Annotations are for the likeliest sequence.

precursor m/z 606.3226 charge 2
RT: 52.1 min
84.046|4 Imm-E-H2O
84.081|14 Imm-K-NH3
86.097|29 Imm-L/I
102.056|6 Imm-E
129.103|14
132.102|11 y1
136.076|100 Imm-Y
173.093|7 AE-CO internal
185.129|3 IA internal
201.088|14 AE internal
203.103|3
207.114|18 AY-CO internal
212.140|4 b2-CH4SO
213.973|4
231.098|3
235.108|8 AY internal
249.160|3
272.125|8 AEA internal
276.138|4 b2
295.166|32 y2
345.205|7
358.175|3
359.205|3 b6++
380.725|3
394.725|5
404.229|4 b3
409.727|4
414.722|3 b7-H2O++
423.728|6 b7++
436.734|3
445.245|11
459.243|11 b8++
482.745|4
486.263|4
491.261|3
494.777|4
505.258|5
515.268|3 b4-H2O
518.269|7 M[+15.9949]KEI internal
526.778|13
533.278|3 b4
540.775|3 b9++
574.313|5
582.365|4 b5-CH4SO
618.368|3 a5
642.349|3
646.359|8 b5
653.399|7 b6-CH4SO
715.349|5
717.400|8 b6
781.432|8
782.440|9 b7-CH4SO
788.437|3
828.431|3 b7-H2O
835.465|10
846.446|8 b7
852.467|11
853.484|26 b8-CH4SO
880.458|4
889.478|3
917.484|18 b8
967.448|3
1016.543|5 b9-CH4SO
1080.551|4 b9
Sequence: KM[+15.9949]KEIAEAYL
Certainty: 99%
Not ruled out: -
Elemental formula: C54H90N12O17S
Calculated monoisotopic mass: 1210.6268 Da
Intensity explained: 73%
Backbone bonds with an ion: 8 of 9
Measured neutral mass: 1210.631 Da
Order taken from the database: K1-M2

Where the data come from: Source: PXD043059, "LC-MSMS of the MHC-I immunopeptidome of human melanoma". The biological source of the sample is Homo sapiens. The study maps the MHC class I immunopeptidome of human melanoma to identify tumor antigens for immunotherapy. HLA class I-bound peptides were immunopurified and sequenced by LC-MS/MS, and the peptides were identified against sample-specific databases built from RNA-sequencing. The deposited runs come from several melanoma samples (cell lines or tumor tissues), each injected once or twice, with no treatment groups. The sample: extract: MHC class I immunoprecipitated peptides. No enzymatic digestion preceded the measurement of these peptides. The experiment used orbitrap as its mass spectrometer.